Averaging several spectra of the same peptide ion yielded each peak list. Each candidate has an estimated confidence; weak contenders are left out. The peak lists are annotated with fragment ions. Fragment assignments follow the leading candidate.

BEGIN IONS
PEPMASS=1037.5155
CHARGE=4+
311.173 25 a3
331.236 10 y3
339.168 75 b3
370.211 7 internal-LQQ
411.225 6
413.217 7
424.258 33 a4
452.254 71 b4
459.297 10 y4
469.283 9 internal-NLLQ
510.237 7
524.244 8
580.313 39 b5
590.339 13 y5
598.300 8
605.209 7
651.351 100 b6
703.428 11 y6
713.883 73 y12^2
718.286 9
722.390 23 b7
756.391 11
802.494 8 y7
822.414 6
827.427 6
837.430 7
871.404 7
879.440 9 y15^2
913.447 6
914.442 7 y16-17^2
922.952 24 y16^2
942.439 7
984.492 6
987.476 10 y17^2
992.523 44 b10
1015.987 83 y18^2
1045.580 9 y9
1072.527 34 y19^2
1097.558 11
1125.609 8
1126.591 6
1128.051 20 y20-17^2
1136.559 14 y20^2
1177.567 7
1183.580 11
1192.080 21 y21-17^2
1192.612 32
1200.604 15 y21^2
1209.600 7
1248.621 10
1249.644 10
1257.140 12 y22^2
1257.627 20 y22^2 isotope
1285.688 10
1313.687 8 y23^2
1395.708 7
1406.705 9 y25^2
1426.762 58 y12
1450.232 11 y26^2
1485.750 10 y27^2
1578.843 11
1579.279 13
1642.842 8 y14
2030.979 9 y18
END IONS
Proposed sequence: Q[-17.0265]NLLQAAGNVGQASGELLQQIGESDTDPHFQDVLMQLAK (very high, 99%)
Formula: C178H284N50O62S
Monoisotopic mass: 4146.0328 Da
Source protein: Talin-1 (Tln1, P26039)
Species: Mus musculus
Residues the ladder does not order: Q1-L3, G8-V10, G11-Q12, G15-E16, T26-D27, P28-F30, Q31-D32, L37-K39

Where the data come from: Biological source: Mus musculus. Fragmentation type: HCD.